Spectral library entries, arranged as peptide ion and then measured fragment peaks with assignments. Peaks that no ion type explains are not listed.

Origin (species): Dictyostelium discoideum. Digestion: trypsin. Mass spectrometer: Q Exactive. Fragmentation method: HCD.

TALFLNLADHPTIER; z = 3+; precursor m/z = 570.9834
{120.081, 1000} [Imm-F]
{615.348, 987} [y5]
{173.093, 951} [b2]
{145.098, 930} [a2]
{938.475, 858} [y8]
{175.119, 441} [y1]
{752.403, 438} [y6]
{583.298, 379} [y10^2]
{526.285, 354} [y9^2]
{867.440, 314} [y7]
{286.175, 302} [b3]
ID confidence: firm, 99%

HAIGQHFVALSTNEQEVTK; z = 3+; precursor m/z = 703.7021
{396.201, 1000} [b7^2]
{322.668, 980} [b6^2]
{481.252, 733} [b9^2]
{445.738, 633} [b8^2]
{1035.505, 528} [y9]
{507.270, 459} [b5]
{644.329, 429} [b6]
{1219.614, 414} [y11]
{209.104, 242} [b2]
{948.479, 231} [y8]
{379.210, 229} [b4]
{651.336, 180} [y12-NH3^2]
{147.113, 164} [y1]
{604.329, 135} [y5]
ID confidence: firm, 99%

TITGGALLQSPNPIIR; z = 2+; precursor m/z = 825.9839
{796.469, 1000} [y7]
{1037.614, 929} [y9]
{709.434, 826} [y6]
{187.145, 766} [a2]
{924.534, 738} [y8]
{1150.692, 620} [y10]
{1437.829, 301} [y14 isotope]
{175.120, 298} [y1]
{1436.819, 297} [y14]
{215.140, 290} [b2]
{498.345, 167} [y4]
{483.257, 157} [b6-H2O]
{185.130, 123} [int(AL)]
ID confidence: firm, 99%

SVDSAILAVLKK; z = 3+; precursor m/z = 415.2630
{159.113, 1000} [a2]
{86.097, 474} [Imm-L/I]
{129.103, 350} [y1-H2O]
{274.105, 240} [int(DSA)]
{256.094, 235} [int(DSA-H2O)]
{671.482, 231} [y6]
{187.109, 158} [b2]
{558.398, 151} [y5]
{275.209, 147} [y2]
{185.057, 133} [int(DS-H2O)]
{242.187, 103} [int(LK)]
{784.562, 101} [y7]
{157.134, 97} [int(AI-CO)]
{284.198, 88} [int(LAV)]
{175.072, 84} [int(DS-CO)]
{388.296, 83} [y3]
{487.358, 71} [y4]
{185.128, 52} [int(AI)]
{442.201, 48} [b5-H2O]
{203.067, 45} [int(DS)]
{257.197, 31} [y2-H2O]
{143.118, 31} [int(AV-CO)]
{171.114, 30} [int(AV)]
{130.087, 27} [y1-NH3]
ID confidence: firm, 99%

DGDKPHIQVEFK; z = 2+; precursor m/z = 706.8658
{129.103, 1000} [y1-H2O]
{997.547, 362} [y8]
{294.182, 344} [y2]
{147.114, 206} [y1]
{235.120, 146} [int(PH)]
{1119.547, 145} [b10]
{130.087, 143} [y1-NH3]
{120.082, 118} [Imm-F]
{563.326, 109} [y9^2]
{649.351, 97} [y11^2]
{446.217, 85} [b8^2]
{900.504, 58} [y7]
{575.333, 54} [int(PHIQV)]
{704.372, 51} [int(PHIQVE)]
{476.264, 50} [int(PHIQ)]
{495.754, 49} [b9^2]
{405.215, 48} [y3-H2O]
{522.293, 47} [y4]
{110.072, 38} [Imm-H]
{450.750, 33} [y7^2]
ID confidence: firm, 99%